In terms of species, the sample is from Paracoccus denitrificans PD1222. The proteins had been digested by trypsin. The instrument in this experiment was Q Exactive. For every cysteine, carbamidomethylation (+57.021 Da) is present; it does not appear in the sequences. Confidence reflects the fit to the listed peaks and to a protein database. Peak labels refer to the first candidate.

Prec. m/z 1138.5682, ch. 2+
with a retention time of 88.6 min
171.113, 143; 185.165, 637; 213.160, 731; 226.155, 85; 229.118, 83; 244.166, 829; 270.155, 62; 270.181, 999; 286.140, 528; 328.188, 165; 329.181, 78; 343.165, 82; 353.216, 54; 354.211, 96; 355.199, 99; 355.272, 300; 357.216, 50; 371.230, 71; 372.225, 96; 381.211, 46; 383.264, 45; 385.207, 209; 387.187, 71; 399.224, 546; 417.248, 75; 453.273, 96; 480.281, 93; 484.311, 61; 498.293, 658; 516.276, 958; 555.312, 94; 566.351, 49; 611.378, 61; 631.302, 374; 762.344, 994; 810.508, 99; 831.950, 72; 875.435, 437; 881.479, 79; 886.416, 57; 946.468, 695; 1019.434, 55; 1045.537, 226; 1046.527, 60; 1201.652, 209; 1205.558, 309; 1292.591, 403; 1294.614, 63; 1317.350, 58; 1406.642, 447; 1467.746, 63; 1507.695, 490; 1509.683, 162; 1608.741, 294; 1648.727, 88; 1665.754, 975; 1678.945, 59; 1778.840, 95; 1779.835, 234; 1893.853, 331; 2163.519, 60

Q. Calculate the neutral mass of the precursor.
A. Evaluating 2 × (m/z − 1.00728) gives 2275.122 Da.

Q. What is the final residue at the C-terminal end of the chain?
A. Lysine, symbol K.

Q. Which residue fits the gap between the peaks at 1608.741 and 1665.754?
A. Taking the difference yields 57.013, in agreement with glycine (G), residue mass 57.021.

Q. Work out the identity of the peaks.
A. y2 +PK 244.166; y3 +Q 372.225; y5 +GS 516.276; y6 +D 631.302; y7 +M 762.344; y8 +I 875.435; y9 +A 946.468; y10 +V 1045.537; y11 +C 1205.558; y12 +S 1292.591; y13 +N 1406.642; y14 +T 1507.695; y15 +T 1608.741; y16 +G 1665.754; y17 +L 1778.840; y18 +D 1893.853; b2 +VI 213.160; b3 +G 270.181; b4 +I 383.264; b5 +D 498.293; b6 +L 611.378; y2-H2O 226.155; y3-H2O 354.211; y3-NH3 355.199; y16-NH3 1648.727; b5-H2O 480.281; a2 185.165; a4 355.272; IG internal 171.113; ID internal 229.118; GID internal 286.140; DLGT internal 387.187; IGID internal 399.224

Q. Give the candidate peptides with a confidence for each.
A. VIGIDLGTTNSCVAIMDGSQPK
Est. probability: 0.99

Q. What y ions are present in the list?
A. y2, y3, y5, y6, y7, y8, y9, y10, y11, y12, y13, y14, y15, y16, y17 and y18.

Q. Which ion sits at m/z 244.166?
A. Peak m/z 244.166 -> y2: the last 2 residues (PK), charge 1+.